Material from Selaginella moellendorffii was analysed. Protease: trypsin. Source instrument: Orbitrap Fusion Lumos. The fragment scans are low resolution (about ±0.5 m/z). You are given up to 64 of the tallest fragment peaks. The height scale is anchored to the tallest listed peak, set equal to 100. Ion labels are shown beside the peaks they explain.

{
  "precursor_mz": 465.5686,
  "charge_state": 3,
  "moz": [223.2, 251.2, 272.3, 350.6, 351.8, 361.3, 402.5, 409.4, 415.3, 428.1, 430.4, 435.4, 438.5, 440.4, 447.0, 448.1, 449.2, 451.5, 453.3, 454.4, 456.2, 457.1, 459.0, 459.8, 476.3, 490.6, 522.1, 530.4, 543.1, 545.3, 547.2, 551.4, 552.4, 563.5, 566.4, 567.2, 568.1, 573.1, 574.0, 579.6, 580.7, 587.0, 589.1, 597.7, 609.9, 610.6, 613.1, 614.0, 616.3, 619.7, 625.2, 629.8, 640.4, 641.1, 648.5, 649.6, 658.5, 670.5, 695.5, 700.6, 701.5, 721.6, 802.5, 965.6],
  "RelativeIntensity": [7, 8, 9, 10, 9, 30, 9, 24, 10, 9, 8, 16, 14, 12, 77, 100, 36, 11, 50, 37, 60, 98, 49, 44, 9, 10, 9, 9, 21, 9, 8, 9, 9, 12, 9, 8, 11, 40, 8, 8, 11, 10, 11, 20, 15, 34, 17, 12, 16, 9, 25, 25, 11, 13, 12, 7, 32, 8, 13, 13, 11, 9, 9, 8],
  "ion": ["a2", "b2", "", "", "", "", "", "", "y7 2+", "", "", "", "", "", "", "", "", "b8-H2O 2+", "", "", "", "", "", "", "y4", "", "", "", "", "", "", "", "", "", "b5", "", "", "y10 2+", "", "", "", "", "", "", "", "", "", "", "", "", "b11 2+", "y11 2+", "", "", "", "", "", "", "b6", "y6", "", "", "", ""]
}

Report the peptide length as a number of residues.
12 residues.

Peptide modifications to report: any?
No, none.

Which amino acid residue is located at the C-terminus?
Residue: lysine (K).

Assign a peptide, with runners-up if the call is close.
- HLSEVESHSLEK [almost certain, 98%]

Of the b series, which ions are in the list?
b2, b5, b6 and b11.

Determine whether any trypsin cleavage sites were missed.
There are none.

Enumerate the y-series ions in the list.
y4, y6, y7, y10 and y11.